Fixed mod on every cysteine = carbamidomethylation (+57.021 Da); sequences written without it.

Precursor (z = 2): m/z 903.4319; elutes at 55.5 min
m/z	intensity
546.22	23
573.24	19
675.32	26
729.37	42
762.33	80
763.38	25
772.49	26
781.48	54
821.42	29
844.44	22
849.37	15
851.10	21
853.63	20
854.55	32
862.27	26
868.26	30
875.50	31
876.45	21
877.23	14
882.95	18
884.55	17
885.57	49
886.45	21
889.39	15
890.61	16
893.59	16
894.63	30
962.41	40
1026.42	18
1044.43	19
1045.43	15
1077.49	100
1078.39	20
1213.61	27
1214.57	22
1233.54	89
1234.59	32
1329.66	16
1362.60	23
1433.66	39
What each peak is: 546.22 -> y4, 675.32 -> y5, 762.33 -> y6, 875.50 -> y7, 962.41 -> y8, 1077.49 -> y9, 1233.54 -> y11, 1362.60 -> y12, 1433.66 -> y13, 781.48 -> y14(2+), 573.24 -> b5, 729.37 -> b7, 844.44 -> b8, 1044.43 -> b10, 772.49 -> y14-18(2+), 1026.42 -> b10-18, 894.63 -> precursor-18(2+), 763.38 -> y6 13C, 876.45 -> y7 13C, 1045.43 -> b10 13C, 1078.39 -> y9 13C, 1234.59 -> y11 13C
Call: MIQAEGVDSLSEEELR
Certainty: firm, 99%
Also possible: none found
Modified residues: none | Molecular formula: C74H124N20O30S | Error: -1.1 ppm | Bonds covered: 10 of 15 | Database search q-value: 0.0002 | Precursor neutral mass: 1804.849 Da | Residues whose order the peaks leave open: M1-I2, G6-V7, E13-R16

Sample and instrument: Protease used: trypsin. Fragmentation type: CID. MS2 resolution: low (0.5 m/z tolerance).